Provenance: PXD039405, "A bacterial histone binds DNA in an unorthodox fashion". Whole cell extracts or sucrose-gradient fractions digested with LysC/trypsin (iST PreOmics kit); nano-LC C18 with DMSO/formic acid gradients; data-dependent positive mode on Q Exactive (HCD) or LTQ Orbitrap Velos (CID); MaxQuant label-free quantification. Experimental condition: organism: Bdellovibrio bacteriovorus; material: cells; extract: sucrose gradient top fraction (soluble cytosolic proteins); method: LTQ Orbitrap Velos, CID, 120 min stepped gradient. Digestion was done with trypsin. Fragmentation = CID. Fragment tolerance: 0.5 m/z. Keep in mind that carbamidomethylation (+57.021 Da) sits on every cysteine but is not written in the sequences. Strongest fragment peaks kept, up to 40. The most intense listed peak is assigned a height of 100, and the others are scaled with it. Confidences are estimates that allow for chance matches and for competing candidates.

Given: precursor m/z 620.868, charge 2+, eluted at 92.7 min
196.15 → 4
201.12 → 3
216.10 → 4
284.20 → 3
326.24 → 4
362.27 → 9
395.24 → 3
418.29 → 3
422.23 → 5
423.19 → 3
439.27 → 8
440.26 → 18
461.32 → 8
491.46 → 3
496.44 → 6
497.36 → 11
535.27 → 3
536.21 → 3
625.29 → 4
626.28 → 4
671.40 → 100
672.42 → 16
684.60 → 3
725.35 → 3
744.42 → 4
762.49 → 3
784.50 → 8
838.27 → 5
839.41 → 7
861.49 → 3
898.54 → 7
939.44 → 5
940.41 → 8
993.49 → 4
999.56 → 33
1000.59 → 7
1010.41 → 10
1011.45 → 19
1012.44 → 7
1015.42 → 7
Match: QITNIPIVGGTK
Confidence in the match: 99%
Molecular formula: C55H97N15O17
Theoretical neutral mass: 1239.7187 Da
Share of listed intensity explained: 62%
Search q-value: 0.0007
From protein: Fe3+-siderophores ABC transporter protein (B9G79_07290, A0A1Z3N7E0)
Organism: Bdellovibrio bacteriovorus
Explained peaks: 326.24 b3-NH3 | 362.27 y4 | 439.27 b4-H2O | 440.26 b4-NH3 | 461.32 y5 | 671.40 y7 | 672.42 y7 13C | 762.49 b7-H2O | 784.50 y8 | 861.49 b8-H2O | 898.54 y9 | 993.49 b10 | 999.56 y10 | 1000.59 y10 13C